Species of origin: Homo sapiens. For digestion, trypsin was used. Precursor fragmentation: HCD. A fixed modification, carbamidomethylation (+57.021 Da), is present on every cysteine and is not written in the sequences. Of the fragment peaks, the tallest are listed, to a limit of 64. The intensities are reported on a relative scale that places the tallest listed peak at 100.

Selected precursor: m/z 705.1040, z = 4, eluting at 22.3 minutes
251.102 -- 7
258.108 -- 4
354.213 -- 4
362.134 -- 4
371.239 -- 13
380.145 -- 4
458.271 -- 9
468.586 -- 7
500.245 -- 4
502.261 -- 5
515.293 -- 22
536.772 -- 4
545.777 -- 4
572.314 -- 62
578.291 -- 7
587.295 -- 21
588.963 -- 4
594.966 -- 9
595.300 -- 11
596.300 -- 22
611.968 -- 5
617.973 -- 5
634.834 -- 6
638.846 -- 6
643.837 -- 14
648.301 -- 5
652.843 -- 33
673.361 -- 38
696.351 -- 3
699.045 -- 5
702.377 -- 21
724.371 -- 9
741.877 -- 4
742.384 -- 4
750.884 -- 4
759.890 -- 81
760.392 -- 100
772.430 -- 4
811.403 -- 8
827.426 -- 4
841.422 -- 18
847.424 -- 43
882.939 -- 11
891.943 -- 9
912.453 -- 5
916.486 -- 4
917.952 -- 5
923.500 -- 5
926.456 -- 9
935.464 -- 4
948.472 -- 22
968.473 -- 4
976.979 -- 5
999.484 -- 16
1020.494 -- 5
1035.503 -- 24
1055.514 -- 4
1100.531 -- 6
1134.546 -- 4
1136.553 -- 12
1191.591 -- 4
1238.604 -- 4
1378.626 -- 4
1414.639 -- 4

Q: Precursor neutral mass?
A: 2816.387 Da, from (m/z − 1.00728) × 4.

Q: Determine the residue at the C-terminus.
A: Arginine (R)

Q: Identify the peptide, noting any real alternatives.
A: RKVTGTEGSSSTLVDYTSTSSTGGSPVR
Est. probability: 99%

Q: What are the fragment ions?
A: 354.21 is y3-NH3, 362.13 is DYT-H2O internal, 371.24 is y3, 380.15 is DYT internal, 458.27 is y4, 468.59 is b14(3+), 502.26 is b10(2+), 515.29 is y5, 536.77 is b11-H2O(2+), 545.78 is b11(2+), 572.31 is y6, 587.30 is b12-H2O(2+), 594.97 is b17(3+), 595.30 is b17(3+) M+1, 596.30 is b12(2+), 643.84 is b13-H2O(2+), 652.84 is b13(2+), 673.36 is y7, 702.38 is b14(2+), 742.38 is y8-H2O, 750.88 is b15-H2O(2+), 759.89 is b15(2+), 760.39 is y8, 772.43 is b7, 841.42 is b16(2+), 847.42 is y9, 882.94 is b17-H2O(2+), 891.94 is b17(2+), 916.49 is b9, 926.46 is b18-H2O(2+), 935.46 is b18(2+), 948.47 is y10, 976.98 is b19-H2O(2+), 1020.49 is b20-H2O(2+), 1035.50 is y11, 1136.55 is y12, 1191.59 is b12, 1414.64 is y14